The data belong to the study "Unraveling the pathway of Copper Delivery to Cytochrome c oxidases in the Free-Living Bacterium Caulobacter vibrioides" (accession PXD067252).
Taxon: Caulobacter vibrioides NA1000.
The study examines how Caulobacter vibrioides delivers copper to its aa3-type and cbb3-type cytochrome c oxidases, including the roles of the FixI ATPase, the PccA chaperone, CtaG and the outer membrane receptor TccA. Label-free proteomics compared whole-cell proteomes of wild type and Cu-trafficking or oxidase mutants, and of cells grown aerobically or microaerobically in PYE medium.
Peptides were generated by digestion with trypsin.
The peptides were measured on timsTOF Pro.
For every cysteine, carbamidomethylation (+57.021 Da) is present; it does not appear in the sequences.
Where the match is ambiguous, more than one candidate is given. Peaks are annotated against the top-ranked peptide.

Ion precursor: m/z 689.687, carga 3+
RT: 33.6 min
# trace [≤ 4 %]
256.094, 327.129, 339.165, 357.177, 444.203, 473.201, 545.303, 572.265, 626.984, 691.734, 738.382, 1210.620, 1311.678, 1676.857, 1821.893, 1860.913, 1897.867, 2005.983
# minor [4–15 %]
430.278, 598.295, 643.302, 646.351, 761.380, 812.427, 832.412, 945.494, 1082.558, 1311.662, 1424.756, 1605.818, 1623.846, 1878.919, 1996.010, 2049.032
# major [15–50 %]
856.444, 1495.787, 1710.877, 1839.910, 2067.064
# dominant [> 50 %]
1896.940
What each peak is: y4 430.28, y5 +D 545.30, y6 +T 646.35, y7 +D 761.38, y8 +A 832.41, y9 +L 945.49, y10 +H 1082.56, y11 +Q 1210.62, y12 +T 1311.66, y13 +I 1424.76, y14 +A 1495.79, y15 +Q 1623.85, y15^2+ 812.43, y16 +S 1710.88, y17 +E 1839.91, y18 +G 1896.94, y19 +V 1996.01, b4 357.18, b5 +S 444.20, b6 +Q 572.27, b7 +A 643.30, b18 1821.89, y15-18 1605.82, y18-18 1878.92, b4-18 339.17, b8-18 738.38
Best hit: AVGESQAITQHLADTDALAR
Probability correct: 0.99
Mods: none
Chemical formula: C86H143N27O32
Calculated mass: 2066.0392 Da
Bond coverage: 17 of 19
Protein match: Outer membrane protein (CCNA_01956, A0A0H3C8M2)
Organism: Caulobacter vibrioides
Observed mass: 2066.039 Da
Order not shown by the fragments: A17-L18, A19-R20